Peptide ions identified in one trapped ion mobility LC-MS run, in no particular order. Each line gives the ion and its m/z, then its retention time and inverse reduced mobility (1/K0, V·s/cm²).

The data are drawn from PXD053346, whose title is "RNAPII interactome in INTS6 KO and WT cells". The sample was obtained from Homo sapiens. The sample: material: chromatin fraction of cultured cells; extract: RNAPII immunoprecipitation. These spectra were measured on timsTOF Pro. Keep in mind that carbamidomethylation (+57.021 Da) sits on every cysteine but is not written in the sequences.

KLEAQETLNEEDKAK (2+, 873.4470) RT 10.4 min; 1/K0 = 1.042
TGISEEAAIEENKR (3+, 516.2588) RT 14.1 min; 1/K0 = 0.820
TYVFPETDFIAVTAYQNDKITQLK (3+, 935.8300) RT 38.7 min; 1/K0 = 1.094
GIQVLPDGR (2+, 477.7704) RT 19.5 min; 1/K0 = 0.798
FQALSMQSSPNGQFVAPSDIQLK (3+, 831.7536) RT 33.4 min; 1/K0 = 0.943
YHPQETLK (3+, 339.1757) RT 8.3 min; 1/K0 = 0.699
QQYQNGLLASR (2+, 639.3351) RT 16.9 min; 1/K0 = 0.927
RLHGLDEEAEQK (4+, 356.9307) RT 8.7 min; 1/K0 = 0.694
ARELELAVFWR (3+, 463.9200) RT 33.5 min; 1/K0 = 0.760
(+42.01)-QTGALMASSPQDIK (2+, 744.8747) RT 25.4 min; 1/K0 = 0.985
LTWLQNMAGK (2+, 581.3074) RT 28.8 min; 1/K0 = 0.879
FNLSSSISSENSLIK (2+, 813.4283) RT 30.1 min; 1/K0 = 1.035
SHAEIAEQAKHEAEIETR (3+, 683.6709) RT 13.2 min; 1/K0 = 0.915
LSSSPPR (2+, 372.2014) RT 10.4 min; 1/K0 = 0.707
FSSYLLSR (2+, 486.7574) RT 23.1 min; 1/K0 = 0.828
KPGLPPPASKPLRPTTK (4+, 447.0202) RT 10.5 min; 1/K0 = 0.803
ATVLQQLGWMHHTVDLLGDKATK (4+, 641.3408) RT 33.5 min; 1/K0 = 0.859
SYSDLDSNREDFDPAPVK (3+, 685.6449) RT 20.6 min; 1/K0 = 0.849
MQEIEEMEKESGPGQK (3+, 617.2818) RT 16.2 min; 1/K0 = 0.868
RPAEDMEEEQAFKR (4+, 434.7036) RT 12.2 min; 1/K0 = 0.733